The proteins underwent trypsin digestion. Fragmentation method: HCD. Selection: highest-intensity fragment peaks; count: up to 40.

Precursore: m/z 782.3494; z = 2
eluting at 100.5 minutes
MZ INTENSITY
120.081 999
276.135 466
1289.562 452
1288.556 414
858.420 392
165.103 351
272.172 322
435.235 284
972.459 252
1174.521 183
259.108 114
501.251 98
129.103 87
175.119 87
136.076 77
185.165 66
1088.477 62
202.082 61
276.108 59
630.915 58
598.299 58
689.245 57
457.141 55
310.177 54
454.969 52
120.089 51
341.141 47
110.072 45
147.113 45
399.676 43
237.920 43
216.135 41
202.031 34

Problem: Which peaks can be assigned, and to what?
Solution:
- 175.119: y1
- 272.172: y2
- 435.235: y3
- 598.299: y4
- 858.420: y6
- 972.459: y7
- 1174.521: y9
- 1288.556: y10
- 276.135: b2
- 259.108: b2-NH3
- 202.082: int. NS
- 120.081: immonium F
- 136.076: immonium Y
- 1289.562: y10 isotope

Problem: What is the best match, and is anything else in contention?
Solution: FQNSDNPYYYPR
Confidence: firm
Runners-up: none found

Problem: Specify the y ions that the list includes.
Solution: y1, y2, y3, y4, y6, y7, y9 and y10.

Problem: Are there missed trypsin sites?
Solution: None present.